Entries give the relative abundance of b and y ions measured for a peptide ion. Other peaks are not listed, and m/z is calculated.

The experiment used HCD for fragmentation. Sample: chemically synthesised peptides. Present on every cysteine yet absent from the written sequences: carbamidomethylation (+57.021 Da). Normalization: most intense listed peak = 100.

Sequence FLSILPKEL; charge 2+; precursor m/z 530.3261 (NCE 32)
132.102 2 y1
261.160 28 b2
348.192 9 b3
389.239 8 y3
461.276 2 b4
486.292 100 y4
599.376 26 y5
712.460 6 y6
799.508 39 b7
912.576 3 y8

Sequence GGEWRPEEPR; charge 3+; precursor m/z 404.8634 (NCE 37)
115.050 14 b2
175.119 28 y1
244.093 1 b3
272.172 100 y2
314.158 6 y5(2+)
392.209 9 y6(2+)
401.214 6 y3
485.249 29 y7(2+)
530.257 6 y4
549.770 3 y8(2+)
627.310 34 y5

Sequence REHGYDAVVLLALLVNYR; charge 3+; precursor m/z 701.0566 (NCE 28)
175.119 4 y1
338.182 5 y2
379.664 4 b6(2+)
415.183 25 b7(2+)
452.225 19 y3
464.717 56 b8(2+)
514.251 100 b9(2+)
551.294 60 y4
570.793 85 b10(2+)
627.336 61 b11(2+)
662.854 72 b12(2+)
664.378 51 y5
719.396 14 b13(2+)
758.322 1 b6
775.938 4 b14(2+)
777.462 45 y6
829.359 7 b7
848.499 59 y7
928.427 17 b8
961.583 28 y8
1027.496 19 b9
1074.667 12 y9
1140.580 12 b10
1173.735 4 y10
1253.664 1 b11
1324.701 2 b12

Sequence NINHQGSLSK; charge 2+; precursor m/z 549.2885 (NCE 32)
147.113 35 y1
228.134 36 b2
234.145 48 y2
342.177 7 b3
347.229 6 y3
376.178 2 b7(2+)
378.704 16 y7(2+)
434.261 5 y4
435.725 48 y8(2+)
479.236 11 b4
491.282 28 y5
492.267 23 y9(2+)
607.295 12 b5
619.341 34 y6
664.316 6 b6
751.348 16 b7
756.400 49 y7
864.432 12 b8
870.443 100 y8
951.464 10 b9

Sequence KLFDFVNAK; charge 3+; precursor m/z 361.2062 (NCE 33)
147.113 100 y1
216.134 9 y4(2+)
218.150 72 y2
242.186 19 b2
332.193 80 y3
389.255 30 b3
431.261 50 y4
504.282 48 b4
578.330 9 y5
651.350 17 b5